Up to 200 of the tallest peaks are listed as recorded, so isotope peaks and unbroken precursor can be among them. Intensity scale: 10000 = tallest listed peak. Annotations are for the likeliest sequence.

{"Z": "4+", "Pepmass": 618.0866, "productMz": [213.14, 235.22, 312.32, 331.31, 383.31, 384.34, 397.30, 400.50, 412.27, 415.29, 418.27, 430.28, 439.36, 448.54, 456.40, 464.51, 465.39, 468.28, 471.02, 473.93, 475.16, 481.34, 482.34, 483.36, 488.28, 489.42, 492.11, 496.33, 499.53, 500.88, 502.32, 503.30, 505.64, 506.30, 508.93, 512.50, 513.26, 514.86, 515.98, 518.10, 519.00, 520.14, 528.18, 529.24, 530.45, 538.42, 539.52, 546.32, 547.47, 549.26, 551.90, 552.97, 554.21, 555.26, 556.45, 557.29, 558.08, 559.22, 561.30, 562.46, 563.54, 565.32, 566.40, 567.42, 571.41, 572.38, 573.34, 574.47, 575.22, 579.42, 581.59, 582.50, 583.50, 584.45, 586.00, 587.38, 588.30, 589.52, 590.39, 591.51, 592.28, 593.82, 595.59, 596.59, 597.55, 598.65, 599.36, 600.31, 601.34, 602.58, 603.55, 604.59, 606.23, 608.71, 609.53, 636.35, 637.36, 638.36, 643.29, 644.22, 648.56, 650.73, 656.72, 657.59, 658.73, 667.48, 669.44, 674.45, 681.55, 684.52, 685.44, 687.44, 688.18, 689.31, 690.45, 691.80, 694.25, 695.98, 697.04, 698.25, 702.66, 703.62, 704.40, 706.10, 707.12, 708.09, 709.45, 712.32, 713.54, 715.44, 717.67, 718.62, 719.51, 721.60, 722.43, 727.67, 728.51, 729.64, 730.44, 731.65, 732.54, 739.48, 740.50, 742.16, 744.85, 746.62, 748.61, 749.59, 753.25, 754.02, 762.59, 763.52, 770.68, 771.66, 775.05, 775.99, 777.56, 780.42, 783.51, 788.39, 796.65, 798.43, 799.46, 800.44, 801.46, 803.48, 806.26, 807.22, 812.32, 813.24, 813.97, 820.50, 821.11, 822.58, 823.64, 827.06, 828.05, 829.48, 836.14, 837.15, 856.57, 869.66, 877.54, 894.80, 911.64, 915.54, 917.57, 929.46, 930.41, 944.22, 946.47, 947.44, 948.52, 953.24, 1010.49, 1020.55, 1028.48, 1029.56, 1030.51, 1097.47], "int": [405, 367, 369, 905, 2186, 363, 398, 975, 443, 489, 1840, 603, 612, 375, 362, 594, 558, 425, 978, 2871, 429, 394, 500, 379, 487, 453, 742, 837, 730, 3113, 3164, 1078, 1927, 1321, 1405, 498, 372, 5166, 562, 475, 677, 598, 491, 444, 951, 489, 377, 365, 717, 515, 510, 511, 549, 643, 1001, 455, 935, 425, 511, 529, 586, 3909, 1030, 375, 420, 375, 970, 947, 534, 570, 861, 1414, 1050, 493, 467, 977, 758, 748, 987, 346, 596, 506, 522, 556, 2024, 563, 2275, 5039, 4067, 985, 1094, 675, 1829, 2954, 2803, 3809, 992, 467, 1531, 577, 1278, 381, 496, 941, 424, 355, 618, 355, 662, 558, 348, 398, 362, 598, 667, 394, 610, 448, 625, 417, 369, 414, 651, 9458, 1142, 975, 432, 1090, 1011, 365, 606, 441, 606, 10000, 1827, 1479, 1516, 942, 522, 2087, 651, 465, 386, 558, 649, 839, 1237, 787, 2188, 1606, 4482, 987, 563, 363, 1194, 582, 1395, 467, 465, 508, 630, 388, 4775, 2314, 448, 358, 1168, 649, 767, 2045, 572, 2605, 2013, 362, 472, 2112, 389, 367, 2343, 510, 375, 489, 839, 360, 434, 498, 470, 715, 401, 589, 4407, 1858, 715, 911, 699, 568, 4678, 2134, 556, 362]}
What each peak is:
331.31  y3
418.27  y4
565.32  y5
636.35  y6
799.46  y7
946.47  y8
473.93  y8(2+)
530.45  y9(2+)
721.60  y13(2+)
213.14  b2
415.29  b4
599.36  b6
514.86  b10(2+)
648.56  b13(2+)
706.10  b14(2+)
762.59  b15(2+)
836.14  b16(2+)
953.24  b18(2+)
827.06  b16-H2O(2+)
1028.48  b10 or y19(2+)
566.40  y5 13C
637.36  y6 13C
800.44  y7 13C
947.44  y8 13C
Assignment: VLSDAIKDSVPVADIFYAFSALK
ID confidence: 99%
Other candidates: n/a
PTMs: none; Calculated mass: 2468.3203 Da; Matched intensity: 34%; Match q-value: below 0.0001; From protein: Dolichyl-diphosphooligosaccharide--protein glycosyltransferase subunit 2 (CGI_10009177, K1QHM2); Precursor neutral mass: 2468.317 Da; Order taken from the database: V1-L2, S3-D4, A5-I6, K7-V10, P11-A13, A21-K23

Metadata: Sample from Magallana gigas. Recorded for this sample: material: gill mitochondria; extract: phosphoprotein-enriched mitochondrial proteins. Proteins were cut into peptides with trypsin. Fragment masses are of low resolution, good to about 0.5 m/z.